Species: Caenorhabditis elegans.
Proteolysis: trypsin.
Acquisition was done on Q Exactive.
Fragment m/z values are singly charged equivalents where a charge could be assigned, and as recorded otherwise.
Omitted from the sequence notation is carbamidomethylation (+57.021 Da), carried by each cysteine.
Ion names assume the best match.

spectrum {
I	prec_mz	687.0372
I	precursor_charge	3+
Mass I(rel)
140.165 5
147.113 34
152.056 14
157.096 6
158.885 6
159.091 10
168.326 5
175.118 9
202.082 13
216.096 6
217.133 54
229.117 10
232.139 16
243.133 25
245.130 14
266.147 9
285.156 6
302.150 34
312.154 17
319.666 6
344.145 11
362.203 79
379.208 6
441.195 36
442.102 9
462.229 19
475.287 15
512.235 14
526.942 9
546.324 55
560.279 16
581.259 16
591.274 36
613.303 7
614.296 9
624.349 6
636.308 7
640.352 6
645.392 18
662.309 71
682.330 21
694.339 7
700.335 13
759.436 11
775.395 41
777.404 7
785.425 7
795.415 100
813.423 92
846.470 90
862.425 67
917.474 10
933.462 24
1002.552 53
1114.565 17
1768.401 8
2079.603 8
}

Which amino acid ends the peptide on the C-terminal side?
K (lysine).

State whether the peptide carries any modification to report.
No, none.

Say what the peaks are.
- y(1) +K, 147.11
- y(3) +SQ, 362.20
- y(4) +I, 475.29
- y(5) +A, 546.32
- y(6) +V, 645.39
- y(7) +N, 759.44
- y(8) +S, 846.47
- y(10) +GV, 1002.55
- b(3) +QLH, 379.21
- b(5) +AY, 613.30
- b(6) +S, 700.34
- b(7) +L, 813.42
- b(10) +PFG, 1114.57
- b(6)-H2O, 682.33
- b(7)-H2O, 795.42
- a(7), 785.43
- internal GV, 157.10
- internal SN, 202.08
- internal SQ, 216.10
- internal PF-CO, 217.13
- internal PF, 245.13
- internal NVA, 285.16
- internal PFG, 302.15

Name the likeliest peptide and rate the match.
1. QLHAYSLPFGVSNVAISQK (prob. 99%)

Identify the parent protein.
WD repeat-containing protein 46 (wdr-46, Q19873), residues 366 to 384.

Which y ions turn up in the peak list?
y1, y3, y4, y5, y6, y7, y8 and y10.

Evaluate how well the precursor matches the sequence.
The mass error is 0.0 ppm, as the calculated m/z is 687.0372.

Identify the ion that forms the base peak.
The annotation at m/z 795.415 is b(7)-H2O, which stands for the first 7 residues (QLHAYSL), charge 1+ after loss of water.